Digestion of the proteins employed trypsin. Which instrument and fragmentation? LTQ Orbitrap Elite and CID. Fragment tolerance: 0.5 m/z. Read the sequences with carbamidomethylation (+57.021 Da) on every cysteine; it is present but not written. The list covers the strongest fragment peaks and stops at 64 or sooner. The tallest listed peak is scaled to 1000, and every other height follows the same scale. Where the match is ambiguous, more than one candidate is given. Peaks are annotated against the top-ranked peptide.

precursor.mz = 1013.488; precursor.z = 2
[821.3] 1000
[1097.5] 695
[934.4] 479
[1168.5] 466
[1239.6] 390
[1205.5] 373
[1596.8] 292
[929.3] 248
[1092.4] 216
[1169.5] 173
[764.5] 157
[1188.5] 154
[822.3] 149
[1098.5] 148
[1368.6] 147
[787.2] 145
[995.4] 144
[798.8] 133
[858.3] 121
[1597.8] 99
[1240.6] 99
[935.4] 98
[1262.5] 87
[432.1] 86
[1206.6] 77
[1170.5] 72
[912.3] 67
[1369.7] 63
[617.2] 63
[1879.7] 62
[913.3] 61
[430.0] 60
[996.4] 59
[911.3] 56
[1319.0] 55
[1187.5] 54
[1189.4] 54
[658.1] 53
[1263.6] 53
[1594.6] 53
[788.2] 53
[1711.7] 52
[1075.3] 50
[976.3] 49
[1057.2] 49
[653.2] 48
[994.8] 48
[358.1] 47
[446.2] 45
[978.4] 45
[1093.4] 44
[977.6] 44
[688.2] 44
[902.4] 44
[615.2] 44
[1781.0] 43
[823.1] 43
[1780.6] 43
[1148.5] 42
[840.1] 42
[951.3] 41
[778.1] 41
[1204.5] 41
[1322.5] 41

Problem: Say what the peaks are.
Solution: y3 = 432.1, y5 = 617.2, y6 = 764.5, y7 = 821.3, y8 = 934.4, y9 = 1097.5, y10 = 1168.5, y11 = 1239.6, y12 = 1368.6, y14 = 1596.8, y14++ = 798.8, y15 = 1711.7, b4 = 430.0, b6 = 658.1, b7 = 787.2, b8 = 858.3, b9 = 929.3, b10 = 1092.4, b11 = 1205.5, b12 = 1262.5, b15 = 1594.6, b17 = 1879.7, b9-H2O = 911.3, b9-NH3 = 912.3, b11-H2O = 1187.5, b11-NH3 = 1188.5, b7 13C = 788.2, y7 13C = 822.3, y8 13C = 935.4, b10 13C = 1093.4, y9 13C = 1098.5, y10 13C = 1169.5, b11-NH3 13C = 1189.4, b11 13C = 1206.6, y11 13C = 1240.6, b12 13C = 1263.6, y12 13C = 1369.7, y14 13C = 1597.8

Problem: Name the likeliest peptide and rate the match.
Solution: VTNDPMEAAYIGFNAWVK
Estimated probability: 99%

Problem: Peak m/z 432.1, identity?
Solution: The identity of the m/z 432.1 peak is y3: the last 3 residues (WVK), charge 1+.